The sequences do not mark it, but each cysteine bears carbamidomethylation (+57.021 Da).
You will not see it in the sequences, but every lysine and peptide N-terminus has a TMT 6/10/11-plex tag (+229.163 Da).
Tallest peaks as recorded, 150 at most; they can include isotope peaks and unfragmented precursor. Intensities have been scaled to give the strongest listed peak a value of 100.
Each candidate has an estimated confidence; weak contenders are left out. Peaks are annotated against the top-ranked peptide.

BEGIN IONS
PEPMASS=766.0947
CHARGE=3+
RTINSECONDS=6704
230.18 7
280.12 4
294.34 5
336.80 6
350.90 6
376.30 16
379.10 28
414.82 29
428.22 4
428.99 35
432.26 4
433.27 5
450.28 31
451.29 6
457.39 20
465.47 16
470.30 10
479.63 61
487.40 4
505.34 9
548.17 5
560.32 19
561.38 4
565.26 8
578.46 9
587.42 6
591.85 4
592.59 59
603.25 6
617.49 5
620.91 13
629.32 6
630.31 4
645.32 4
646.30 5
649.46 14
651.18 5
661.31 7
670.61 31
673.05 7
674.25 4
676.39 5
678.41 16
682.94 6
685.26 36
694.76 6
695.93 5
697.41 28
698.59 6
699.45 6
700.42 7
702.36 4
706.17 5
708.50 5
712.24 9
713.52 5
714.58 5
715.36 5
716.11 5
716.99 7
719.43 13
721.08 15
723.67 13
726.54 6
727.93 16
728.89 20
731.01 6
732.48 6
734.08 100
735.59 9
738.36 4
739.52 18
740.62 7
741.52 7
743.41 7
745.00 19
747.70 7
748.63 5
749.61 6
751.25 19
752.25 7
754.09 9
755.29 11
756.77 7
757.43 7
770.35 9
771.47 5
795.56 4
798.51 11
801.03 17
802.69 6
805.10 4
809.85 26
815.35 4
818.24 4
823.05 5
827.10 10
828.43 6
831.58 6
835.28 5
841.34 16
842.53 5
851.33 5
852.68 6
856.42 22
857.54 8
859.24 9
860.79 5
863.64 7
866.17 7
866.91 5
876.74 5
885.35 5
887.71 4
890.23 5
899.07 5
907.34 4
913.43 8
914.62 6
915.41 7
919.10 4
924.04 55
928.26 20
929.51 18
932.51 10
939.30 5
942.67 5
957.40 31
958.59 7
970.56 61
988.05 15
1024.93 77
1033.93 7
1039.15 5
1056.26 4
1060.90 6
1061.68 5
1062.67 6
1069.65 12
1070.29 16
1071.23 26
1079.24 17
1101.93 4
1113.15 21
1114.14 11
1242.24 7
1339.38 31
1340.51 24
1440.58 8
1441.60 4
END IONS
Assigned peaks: 450.28 [y3 +QFR], 565.26 [y4 +D], 678.41 [y5 +L], 841.34 [y6 +Y], 928.26 [y7 +S], 1056.26 [y8 +Q], 1113.15 [y9 +G], 1339.38 [y11 +PE], 670.61 [y11 2+], 1440.58 [y12 +T], 721.08 [y12 2+], 770.35 [y13 2+ +V], 798.51 [y14 2+ +G], 700.42 [b2 +KL], 757.43 [b3 +G], 379.10 [b3 2+], 856.42 [b4 +V], 428.99 [b4 2+], 957.40 [b5 +T], 479.63 [b5 2+], 592.59 [b7 2+ +PE], 620.91 [b8 2+ +G], 685.26 [b9 2+ +Q], 728.89 [b10 2+ +S], 809.85 [b11 2+ +Y], 924.04 [b13 2+ +LD], 988.05 [b14 2+ +Q], 719.43 [b10-H2O 2+], 929.51 [a5], 451.29 [y3 13C], 842.53 [y6 13C], 857.54 [b4 13C], 958.59 [b5 13C], 1114.14 [y9 13C], 1340.51 [y11 13C], 1441.60 [y12 13C]
Rank 1: KLGVTPEGQSYLDQFR
P(correct): 0.99
Could also be: nothing close
Modified residues: only the fixed ones
Chemical formula: C98[13C]8H168N24[15N]2O30
Calculated monoisotopic mass: 2295.2629 Da
Precursor error: -0.3 ppm
Cleavages seen: 12 of 15
From protein: WASH complex subunit 4 (WASHC4, Q2M389)
Species: Homo sapiens
Residues whose order the peaks leave open: K1-L2, P6-E7, F15-R16

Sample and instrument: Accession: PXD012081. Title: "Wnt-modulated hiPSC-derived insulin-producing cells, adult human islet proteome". The sample derives from Homo sapiens. Recorded for this sample: run type: fraction series; material: hiPSC-derived pancreatic endocrine cells and adult pancreatic islets (mixed in TMT pool); extract: basic pH reversed-phase peptide fraction. Digestion of the proteins employed trypsin. MS/MS on Orbitrap Fusion, fragmentation by CID. Fragments were measured at unit resolution, so match them within 0.5 m/z.